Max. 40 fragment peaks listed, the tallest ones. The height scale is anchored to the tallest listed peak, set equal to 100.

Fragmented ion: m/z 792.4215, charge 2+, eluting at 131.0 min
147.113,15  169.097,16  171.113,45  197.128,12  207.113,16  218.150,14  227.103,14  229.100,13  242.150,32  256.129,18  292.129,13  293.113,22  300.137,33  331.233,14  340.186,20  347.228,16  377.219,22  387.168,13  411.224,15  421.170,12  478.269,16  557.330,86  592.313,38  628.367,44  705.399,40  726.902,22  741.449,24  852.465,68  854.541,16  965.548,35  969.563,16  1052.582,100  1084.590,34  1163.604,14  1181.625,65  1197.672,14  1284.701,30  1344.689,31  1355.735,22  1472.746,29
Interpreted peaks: y1 at 147.11; y2 at 218.15; y3 at 331.23; y5 at 557.33; y6 at 628.37; y7 at 741.45; y8 at 854.54; y9 at 969.56; y10 at 1084.59; y11 at 1197.67; y12 at 1284.70; y13 at 1355.74; y14++ at 726.90; b2 at 229.10; b3 at 300.14; b4 at 387.17; int PAS at 256.13; int PEL at 340.19; int LAPE at 411.22
Proposed peptide: MPASLDDLLAPELAK - confident
Modified residues: none
Formula: C70H118N16O23S
Precursor error: +0.5 ppm
Intensity explained: 41%
Protein match: Thiamine ABC transporter substrate-binding protein (B9G79_15440, A0A1Z3NBN7)
Residues whose order the peaks leave open: P11-E12

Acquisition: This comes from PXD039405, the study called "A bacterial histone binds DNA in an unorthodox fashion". The digesting enzyme was trypsin. Fragmentation by HCD.